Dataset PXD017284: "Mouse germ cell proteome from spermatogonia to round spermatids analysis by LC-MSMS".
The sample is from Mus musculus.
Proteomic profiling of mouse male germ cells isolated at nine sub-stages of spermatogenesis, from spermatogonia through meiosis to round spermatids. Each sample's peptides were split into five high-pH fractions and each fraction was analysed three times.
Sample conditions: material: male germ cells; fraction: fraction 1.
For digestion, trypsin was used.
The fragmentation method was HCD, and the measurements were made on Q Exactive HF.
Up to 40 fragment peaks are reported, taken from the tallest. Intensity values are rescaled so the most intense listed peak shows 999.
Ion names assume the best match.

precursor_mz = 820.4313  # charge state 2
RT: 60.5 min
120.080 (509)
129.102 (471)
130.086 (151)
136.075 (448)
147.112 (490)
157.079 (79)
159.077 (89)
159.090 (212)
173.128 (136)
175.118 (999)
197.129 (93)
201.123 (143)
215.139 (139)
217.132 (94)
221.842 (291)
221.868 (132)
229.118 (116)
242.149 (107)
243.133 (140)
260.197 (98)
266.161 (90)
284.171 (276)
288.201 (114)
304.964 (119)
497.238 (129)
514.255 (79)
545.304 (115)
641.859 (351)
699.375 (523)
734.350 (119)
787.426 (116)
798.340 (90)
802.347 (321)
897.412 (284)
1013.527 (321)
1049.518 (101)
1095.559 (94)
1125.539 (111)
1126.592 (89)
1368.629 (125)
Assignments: [(175.118, "y1+"), (215.139, "a2+"), (243.133, "b2+"), (497.238, "b4-NH3+"), (514.255, "b4+"), (545.304, "y4+"), (641.859, "y10++"), (699.375, "y11++"), (787.426, "y6+"), (1013.527, "y8+"), (1095.559, "b9+"), (1126.592, "y9+")]
Best hit: IEDRIPELEQLER
Probability: 0.99
Mods: none
Error: -5.9 ppm
Backbone bonds with an ion: 7 of 12
Species: Mus musculus
Stretches of unproven order: I1-E2, P6-E7, L8-E9, Q10-E12